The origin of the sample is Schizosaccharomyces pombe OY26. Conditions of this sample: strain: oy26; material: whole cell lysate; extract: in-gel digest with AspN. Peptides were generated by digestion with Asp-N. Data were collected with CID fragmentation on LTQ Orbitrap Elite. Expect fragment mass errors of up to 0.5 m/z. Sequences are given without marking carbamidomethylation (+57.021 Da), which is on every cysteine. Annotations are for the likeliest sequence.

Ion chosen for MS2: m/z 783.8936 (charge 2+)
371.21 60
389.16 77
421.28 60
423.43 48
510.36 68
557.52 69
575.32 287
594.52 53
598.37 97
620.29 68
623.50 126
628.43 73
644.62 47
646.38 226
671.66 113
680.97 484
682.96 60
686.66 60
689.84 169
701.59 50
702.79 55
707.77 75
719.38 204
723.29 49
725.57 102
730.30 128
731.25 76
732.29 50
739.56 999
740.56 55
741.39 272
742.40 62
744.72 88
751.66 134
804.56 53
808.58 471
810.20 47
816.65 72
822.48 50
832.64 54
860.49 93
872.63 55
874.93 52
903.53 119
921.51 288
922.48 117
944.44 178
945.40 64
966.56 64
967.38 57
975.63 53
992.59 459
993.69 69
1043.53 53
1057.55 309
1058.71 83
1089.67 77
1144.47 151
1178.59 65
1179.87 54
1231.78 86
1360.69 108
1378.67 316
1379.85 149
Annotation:
y(5) 510.36
y(6) 623.50
y(8) 808.58
y(9) 921.51
y(10) 992.59
y(11) 1178.59
b(4) 389.16
b(5) 575.32
b(6) 646.38
b(9) 944.44
b(10) 1057.55
b(11) 1144.47
b(13) 1378.67
y(9)-H2O 903.53
y(10)-NH3 975.63
b(4)-H2O 371.21
b(6)-H2O 628.43
b(7)-H2O 741.39
b(13)-H2O 1360.69
b(12) or y(12)-H2O 1231.78
y(9) isotope 922.48
b(9) isotope 945.40
y(10) isotope 993.69
b(10) isotope 1058.71
b(13) isotope 1379.85
What it could be:
* DTTAWALGQISSFVA [firm]
Matched intensity: 50%; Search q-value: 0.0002; Protein match: Importin subunit beta-1 (kap95, O13864); Residues: 426-440